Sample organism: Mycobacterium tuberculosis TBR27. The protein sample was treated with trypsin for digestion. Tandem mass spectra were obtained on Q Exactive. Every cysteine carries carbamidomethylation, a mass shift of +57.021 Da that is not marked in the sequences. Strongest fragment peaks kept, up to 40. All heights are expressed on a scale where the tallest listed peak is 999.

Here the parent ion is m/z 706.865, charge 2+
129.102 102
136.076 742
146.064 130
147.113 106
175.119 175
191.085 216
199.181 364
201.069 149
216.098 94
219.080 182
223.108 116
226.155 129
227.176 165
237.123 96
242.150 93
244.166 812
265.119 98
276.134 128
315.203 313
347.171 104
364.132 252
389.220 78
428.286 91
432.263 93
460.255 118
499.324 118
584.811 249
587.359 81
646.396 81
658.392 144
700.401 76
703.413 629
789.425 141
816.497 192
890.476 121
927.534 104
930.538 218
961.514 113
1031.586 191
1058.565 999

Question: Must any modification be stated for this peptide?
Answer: Negative.

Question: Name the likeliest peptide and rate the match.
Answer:
1. MSYTNIGFALAPK [confident]

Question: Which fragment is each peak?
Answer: 129.10 is y1-H2O, 136.08 is imm. Y, 147.11 is y1, 191.09 is a2, 201.07 is b2-H2O, 216.10 is TN internal, 219.08 is b2, 226.16 is y2-H2O, 237.12 is YT-CO internal, 244.17 is y2, 265.12 is YT internal, 276.13 is GFA internal, 315.20 is y3, 364.13 is b3-H2O, 389.22 is IGFA internal, 428.29 is y4, 499.32 is y5, 646.40 is y6, 703.41 is y7, 816.50 is y8, 930.54 is y9, 1031.59 is y10